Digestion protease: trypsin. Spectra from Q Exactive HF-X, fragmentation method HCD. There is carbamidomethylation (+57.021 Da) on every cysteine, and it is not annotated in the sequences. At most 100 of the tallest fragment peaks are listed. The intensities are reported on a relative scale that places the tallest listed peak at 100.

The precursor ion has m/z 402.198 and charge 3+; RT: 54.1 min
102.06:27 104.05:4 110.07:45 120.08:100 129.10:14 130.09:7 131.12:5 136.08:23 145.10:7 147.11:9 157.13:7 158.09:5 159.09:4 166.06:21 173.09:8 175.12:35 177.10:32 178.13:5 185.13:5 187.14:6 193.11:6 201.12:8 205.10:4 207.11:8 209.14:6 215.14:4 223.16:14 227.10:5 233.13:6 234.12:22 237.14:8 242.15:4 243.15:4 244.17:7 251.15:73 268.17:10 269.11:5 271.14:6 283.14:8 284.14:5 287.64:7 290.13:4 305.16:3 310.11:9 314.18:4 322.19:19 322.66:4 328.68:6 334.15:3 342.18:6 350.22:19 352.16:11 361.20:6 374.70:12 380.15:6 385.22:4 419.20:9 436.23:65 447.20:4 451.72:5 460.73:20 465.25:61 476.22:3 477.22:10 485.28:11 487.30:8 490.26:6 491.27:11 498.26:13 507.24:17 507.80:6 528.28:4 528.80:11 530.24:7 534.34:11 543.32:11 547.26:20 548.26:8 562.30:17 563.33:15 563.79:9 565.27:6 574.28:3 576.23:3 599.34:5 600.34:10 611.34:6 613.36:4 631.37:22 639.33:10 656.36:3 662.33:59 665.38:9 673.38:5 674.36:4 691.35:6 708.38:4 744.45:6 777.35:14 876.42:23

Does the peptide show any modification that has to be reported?
Yes, this peptide has oxidation on M8.

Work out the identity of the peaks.
436.23	y4
662.33	y6
102.06	imm E
876.42	y8
547.26	y5-H2O
777.35	y7
129.10	y1-H2O
419.20	y4-NH3
147.11	y1
201.12	b2
145.10	y3²⁺
130.09	y1-NH3
565.27	y5
104.05	imm M
322.66	y6-H2O²⁺

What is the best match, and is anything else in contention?
LSQVDPEM[+15.9949]AAK
Confidence: fairly high, 90%